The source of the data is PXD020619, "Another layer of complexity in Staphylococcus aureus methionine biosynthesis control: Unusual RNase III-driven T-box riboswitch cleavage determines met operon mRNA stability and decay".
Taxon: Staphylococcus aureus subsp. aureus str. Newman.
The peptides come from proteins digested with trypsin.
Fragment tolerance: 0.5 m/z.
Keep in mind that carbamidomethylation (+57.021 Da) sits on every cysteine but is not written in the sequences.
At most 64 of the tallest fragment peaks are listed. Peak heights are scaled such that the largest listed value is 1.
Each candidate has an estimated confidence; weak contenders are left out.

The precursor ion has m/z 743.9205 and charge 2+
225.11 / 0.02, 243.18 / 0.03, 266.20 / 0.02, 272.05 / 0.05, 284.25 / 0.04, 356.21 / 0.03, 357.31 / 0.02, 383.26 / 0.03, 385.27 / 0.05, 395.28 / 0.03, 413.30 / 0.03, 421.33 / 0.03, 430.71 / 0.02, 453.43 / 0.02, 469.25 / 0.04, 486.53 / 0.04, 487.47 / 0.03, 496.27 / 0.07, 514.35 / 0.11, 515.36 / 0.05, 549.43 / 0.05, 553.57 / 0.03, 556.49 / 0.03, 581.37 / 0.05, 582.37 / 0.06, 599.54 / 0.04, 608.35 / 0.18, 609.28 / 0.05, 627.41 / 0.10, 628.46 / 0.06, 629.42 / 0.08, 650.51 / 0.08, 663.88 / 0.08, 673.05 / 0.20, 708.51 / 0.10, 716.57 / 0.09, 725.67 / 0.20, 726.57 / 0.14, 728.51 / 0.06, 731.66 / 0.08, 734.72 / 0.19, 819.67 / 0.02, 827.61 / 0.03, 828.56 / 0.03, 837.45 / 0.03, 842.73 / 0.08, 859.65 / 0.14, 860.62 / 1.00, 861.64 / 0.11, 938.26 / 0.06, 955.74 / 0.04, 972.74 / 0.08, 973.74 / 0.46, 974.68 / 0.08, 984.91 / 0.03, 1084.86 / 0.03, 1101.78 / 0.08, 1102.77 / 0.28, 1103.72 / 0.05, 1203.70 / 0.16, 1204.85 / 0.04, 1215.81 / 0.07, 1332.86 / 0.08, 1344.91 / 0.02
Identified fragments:
| m/z | ion |
|---|---|
| 266.20 | y2-H2O |
| 284.25 | y2 |
| 385.27 | b4 |
| 395.28 | y3-H2O |
| 413.30 | y3 |
| 496.27 | b5-H2O |
| 514.35 | b5 |
| 549.43 | y4 |
| 608.35 | y10++ |
| 627.41 | b6 |
| 650.51 | y5 |
| 673.05 | y11++ |
| 708.51 | y12++ |
| 819.67 | b8-H2O |
| 837.45 | b8 |
| 860.62 | y7 |
| 861.64 | y7 13C |
| 955.74 | y8-H2O |
| 973.74 | y8 |
| 974.68 | y8 13C |
| 1102.77 | y9 |
| 1103.72 | y9 13C |
| 1203.70 | b11 |
| 1204.85 | b11 13C |
| 1215.81 | y10 |
| 1332.86 | b12 |
| 1344.91 | y11 |
Top candidate: AAELELPLTK[Label:13C(6)15N(2)]EEK[Label:13C(6)15N(2)] - 0.99
Formula: C53[13C]12H111N11[15N]4O23; Calculated mass: 1485.8261 Da; Intensity explained: 61%; Neutral mass: 1485.826 Da; Order not fixed by the main ion series: P7-L8